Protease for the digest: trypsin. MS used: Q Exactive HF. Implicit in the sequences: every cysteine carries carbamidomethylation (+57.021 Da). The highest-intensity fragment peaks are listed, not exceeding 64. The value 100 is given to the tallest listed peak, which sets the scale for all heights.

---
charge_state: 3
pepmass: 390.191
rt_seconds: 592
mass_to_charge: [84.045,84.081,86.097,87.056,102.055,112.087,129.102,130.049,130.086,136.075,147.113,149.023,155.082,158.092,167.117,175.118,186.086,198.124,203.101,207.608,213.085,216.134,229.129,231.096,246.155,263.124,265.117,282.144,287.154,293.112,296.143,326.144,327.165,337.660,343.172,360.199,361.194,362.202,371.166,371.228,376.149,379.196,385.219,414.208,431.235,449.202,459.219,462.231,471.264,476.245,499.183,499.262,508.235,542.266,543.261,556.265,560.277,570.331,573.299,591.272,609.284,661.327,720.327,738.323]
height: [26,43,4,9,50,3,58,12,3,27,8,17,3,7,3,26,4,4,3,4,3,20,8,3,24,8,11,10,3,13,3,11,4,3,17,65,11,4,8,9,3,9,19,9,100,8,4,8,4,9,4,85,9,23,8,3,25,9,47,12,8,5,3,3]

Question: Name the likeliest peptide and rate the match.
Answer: SKYETEANAR
Confidence in the match: confident, 98%

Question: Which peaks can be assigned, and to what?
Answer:
- immonium E-H2O, 84.045
- immonium K-NH3, 84.081
- immonium N, 87.056
- immonium E, 102.055
- immonium R-NH3, 112.087
- immonium Y, 136.075
- y1-NH3, 158.092
- y1, 175.118
- internal-AN, 186.086
- b2-H2O, 198.124
- internal-ET-CO, 203.101
- y4-NH3²⁺, 207.608
- internal-ET-H2O, 213.085
- b2, 216.134
- y2-NH3, 229.129
- internal-ET, 231.096
- y2, 246.155
- internal-YE-CO, 265.117
- internal-YE, 293.112
- b5-H2O²⁺, 296.143
- y3-NH3, 343.172
- y3, 360.199
- b3, 379.196
- y4-NH3, 414.208
- y4, 431.235
- b4, 508.235
- y5-H2O, 542.266
- y5, 560.277
- b5-H2O, 591.272
- b5, 609.284
- y6, 661.327
- b6, 738.323
Likely also present: RVENVPNNTK [z=3] - y1 147.113, y3 362.202, b3 385.219, y4 476.245, b4 499.262, y5 573.299